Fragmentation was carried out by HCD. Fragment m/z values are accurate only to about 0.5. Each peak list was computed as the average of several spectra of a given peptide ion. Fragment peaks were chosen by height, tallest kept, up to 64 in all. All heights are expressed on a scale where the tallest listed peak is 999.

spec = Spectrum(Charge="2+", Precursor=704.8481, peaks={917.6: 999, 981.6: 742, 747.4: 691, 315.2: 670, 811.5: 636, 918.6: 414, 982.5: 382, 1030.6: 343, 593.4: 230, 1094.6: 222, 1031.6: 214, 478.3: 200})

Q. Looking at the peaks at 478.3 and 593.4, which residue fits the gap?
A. Observed 115.1, residue mass 115.0, matched to aspartate (D).

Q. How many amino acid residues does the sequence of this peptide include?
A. A total of 13 residues.

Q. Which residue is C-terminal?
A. Arginine, written R.

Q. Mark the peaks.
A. 315.2 [b3]; 478.3 [y4]; 593.4 [y5]; 811.5 [y7]; 981.6 [y9]; 982.5 [y9 isotope]; 1030.6 [b10]; 1031.6 [b10 isotope]; 1094.6 [y10]

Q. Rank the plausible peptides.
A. {"DAQIGIAFDVM[+15.9949]GR": "almost certain"}